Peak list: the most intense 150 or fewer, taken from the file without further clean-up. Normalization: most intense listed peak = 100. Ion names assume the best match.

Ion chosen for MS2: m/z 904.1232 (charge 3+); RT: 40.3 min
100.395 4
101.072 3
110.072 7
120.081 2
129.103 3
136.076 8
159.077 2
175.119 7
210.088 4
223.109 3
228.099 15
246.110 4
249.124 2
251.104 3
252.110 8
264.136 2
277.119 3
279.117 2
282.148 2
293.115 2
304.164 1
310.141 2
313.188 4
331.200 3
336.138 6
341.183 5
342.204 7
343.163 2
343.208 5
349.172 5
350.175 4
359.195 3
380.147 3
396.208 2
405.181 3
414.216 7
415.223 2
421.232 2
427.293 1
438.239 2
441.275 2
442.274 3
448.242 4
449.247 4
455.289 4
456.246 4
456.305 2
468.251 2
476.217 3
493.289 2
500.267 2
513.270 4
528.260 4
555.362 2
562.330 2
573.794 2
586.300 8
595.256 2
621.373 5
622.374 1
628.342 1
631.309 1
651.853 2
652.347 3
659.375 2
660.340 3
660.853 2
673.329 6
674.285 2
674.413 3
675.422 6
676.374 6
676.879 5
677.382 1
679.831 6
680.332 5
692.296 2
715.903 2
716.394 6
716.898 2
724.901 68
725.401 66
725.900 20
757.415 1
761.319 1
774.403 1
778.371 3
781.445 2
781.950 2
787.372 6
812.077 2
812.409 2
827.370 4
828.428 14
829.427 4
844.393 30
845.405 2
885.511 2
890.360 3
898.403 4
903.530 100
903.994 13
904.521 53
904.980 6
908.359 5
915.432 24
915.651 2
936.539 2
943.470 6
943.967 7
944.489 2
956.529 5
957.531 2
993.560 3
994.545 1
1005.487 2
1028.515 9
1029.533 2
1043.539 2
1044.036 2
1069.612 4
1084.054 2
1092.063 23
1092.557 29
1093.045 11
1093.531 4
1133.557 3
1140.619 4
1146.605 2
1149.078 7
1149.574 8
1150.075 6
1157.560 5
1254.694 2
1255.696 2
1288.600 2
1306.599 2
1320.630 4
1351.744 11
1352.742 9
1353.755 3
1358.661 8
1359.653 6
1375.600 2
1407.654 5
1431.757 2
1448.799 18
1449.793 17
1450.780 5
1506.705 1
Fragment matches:
y(1) 175.119
y(2) 304.164
y(5) 659.375
y(6) 774.403
y(9)++ 573.794
y(10)++ 631.309
y(16)++ 943.470
y(18)++ 1043.539
y(19)++ 1092.063
y(20)++ 1149.078
y(21)+++ 812.077
b(3) 414.216
b(4) 528.260
y(8)-NH3 1028.515
b(3)-H2O 396.208
b(12)-H2O++ 652.347
b(13)-H2O 1431.757
a(4) 500.267
imm(Q) 101.072
imm(H) 110.072
imm(Y) 136.076
b(3) isotope 415.223
y(21)+++ isotope 812.409
y(16)++ isotope 943.967
y(18)++ isotope 1044.036
y(19)++ isotope 1092.557
y(20)++ isotope 1149.574
y(20)++ 2nd isotope 1150.075
Rank 1: LYHNPSLPAQSIQDTRDDELLER
Match probability: 90%
Error: +4.4 ppm
Share of listed intensity explained: 16%
Protein match: Carboxylic acid transporter protein homolog (JEN1, P36035)
Protein positions: 56-78
Precursor neutral mass: 2709.348 Da

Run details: Origin (species): Saccharomyces cerevisiae. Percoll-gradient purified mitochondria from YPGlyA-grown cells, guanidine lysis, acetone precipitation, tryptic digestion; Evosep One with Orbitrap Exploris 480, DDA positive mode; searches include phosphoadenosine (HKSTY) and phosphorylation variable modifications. Recorded for this sample: material: mitochondria; genotype: fmp40 deletion; method: Orbitrap Exploris 480, DDA positive mode. Peptides were generated by digestion with trypsin. Fragmentation: HCD.